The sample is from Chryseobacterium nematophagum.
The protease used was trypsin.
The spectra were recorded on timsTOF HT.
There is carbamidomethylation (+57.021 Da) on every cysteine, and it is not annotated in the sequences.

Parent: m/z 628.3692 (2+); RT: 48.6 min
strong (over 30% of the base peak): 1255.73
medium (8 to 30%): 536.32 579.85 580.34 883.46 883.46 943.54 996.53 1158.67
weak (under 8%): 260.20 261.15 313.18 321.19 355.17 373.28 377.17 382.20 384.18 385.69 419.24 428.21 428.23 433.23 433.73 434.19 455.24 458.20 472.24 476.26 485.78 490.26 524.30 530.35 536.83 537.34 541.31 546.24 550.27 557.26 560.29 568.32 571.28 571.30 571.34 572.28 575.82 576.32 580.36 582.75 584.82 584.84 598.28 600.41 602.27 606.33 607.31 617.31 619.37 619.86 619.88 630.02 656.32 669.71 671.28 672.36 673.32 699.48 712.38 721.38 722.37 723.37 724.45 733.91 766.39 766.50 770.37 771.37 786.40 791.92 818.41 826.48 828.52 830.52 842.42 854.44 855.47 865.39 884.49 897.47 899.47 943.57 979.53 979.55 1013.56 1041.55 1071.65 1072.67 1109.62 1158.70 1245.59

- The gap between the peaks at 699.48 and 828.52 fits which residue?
  The spacing comes out at 129.04. That corresponds to glutamate (E), residue mass 129.04.

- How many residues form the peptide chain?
  Its length is 11 residues.

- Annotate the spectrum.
  260.20 y2 +LK, 373.28 y3 +L, 600.41 y5 +NI, 699.48 y6 +V, 828.52 y7 +E, 943.54 y8 +D, 1071.65 y9 +K, 536.32 y9++, 1158.67 y10 +S, 579.85 y10++, 313.18 b3 +PSK, 428.21 b4 +D, 557.26 b5 +E, 656.32 b6 +V, 770.37 b7 +N, 385.69 b7++, 883.46 b8 +I, 996.53 b9 +L, 1109.62 b10 +L, 377.17 b7-NH3++, 433.23 b8-H2O++, 490.26 b9-NH3++, 619.37 precursor-H2O++, 619.86 precursor-NH3++, 1255.73 precursor, 472.24 int KDEV, 433.73 b8-H2O++ M+1, 580.34 y10++ M+1

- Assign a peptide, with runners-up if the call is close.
  1. PSKDEVNILLK	0.99

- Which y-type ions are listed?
  y2, y3, y5, y6, y7, y8, y9 and y10.

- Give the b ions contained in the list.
  b3, b4, b5, b6, b7, b8, b9 and b10.